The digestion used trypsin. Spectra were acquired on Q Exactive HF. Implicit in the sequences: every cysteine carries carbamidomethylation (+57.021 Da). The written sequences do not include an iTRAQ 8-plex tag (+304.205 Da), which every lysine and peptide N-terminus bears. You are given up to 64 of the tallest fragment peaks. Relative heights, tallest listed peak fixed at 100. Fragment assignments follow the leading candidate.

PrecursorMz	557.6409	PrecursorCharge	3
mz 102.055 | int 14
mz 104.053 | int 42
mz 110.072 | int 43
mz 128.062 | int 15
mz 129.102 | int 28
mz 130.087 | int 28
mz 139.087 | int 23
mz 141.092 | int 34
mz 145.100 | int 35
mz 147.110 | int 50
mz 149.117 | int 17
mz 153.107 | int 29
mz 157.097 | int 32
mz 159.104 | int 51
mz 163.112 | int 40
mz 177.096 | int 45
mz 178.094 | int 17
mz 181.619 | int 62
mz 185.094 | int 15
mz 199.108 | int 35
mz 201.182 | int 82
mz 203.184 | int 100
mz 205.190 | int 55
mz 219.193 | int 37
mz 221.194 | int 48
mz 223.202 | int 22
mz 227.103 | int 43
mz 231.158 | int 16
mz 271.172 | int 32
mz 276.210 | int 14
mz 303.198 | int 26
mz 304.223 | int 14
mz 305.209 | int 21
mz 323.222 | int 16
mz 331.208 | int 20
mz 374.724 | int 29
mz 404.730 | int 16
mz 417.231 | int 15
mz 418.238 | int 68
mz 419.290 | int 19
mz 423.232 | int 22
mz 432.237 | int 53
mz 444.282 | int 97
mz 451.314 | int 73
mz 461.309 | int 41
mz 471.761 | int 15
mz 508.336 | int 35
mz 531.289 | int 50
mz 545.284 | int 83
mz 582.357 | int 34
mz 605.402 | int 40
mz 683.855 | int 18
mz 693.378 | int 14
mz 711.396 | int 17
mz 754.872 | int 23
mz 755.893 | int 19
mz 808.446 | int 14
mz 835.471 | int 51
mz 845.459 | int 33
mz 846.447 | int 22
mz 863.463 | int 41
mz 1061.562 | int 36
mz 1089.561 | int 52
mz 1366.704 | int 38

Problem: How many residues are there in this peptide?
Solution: Number of residues: 9.

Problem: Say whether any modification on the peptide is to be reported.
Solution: The answer is no.

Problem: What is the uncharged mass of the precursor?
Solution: A neutral mass of 1669.901 Da follows from (m/z − 1.00728) × 3.

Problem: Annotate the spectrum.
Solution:
ion	m/z
y1	451.314
y2	582.357
y3	711.396
y4	808.446
y4++	404.730
b1	461.309
b1++	231.158
b5	863.463
b5++	432.237
b7	1089.561
b7++	545.284
y3-H2O	693.378
b2-NH3++	271.172
b5-H2O	845.459
b5-NH3	846.447
b5-H2O++	423.232
b6-H2O++	471.761
a5	835.471
a7	1061.562
imm. E	102.055
imm. M	104.053
cleaved tag	305.209

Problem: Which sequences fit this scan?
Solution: RPMSSPEMK
How sure: confident

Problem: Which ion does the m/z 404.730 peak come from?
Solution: For m/z 404.730, the assignment is y4++: the last 4 residues (PEMK), charge 2+.

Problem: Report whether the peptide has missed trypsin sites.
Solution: Missed sites: 0.

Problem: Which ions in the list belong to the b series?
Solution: b1, b5 and b7.

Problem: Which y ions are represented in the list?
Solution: y1, y2, y3 and y4.